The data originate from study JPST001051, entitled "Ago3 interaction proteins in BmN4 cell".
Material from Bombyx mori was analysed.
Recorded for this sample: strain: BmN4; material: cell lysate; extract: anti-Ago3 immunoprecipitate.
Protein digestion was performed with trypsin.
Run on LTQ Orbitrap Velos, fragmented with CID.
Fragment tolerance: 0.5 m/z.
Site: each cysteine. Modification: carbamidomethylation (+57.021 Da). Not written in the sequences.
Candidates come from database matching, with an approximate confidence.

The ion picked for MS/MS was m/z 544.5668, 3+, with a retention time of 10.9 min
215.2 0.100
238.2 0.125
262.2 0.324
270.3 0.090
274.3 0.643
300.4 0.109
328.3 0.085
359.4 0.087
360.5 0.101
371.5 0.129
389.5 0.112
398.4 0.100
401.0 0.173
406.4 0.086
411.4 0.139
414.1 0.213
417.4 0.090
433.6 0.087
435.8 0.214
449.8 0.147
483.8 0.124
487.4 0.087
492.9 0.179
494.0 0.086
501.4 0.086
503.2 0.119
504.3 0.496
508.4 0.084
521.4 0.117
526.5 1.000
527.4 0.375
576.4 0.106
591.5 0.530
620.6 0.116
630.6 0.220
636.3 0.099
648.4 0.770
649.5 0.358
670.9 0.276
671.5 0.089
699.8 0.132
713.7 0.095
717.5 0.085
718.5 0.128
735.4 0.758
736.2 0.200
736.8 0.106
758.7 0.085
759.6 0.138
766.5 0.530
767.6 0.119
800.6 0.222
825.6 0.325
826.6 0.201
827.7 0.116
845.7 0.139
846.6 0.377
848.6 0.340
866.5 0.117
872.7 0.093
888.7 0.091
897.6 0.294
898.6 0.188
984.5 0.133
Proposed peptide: M[Oxidation]REEGFMSGSDDVR
Probability: 90%
Competing matches: MREEGFM[Oxidation]SGSDDVR [10%]
Mods: oxidation on M1; Theoretical neutral mass: 1630.6716 Da; Precursor error: +4.3 ppm; Matched intensity: 40%; Bonds covered: 7 of 13; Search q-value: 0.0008
Fragment assignments, taking the likeliest candidate: 274.3: y2, 389.5: y3, 504.3: y4, 591.5: y5, 648.4: y6, 735.4: y7, 866.5: y8, 766.5: b6, 897.6: b7, 984.5: b8, 492.9: b8++, 521.4: b9++, 487.4: y4-NH3, 649.5: y6 isotope, 767.6: b6 isotope, 898.6: b7 isotope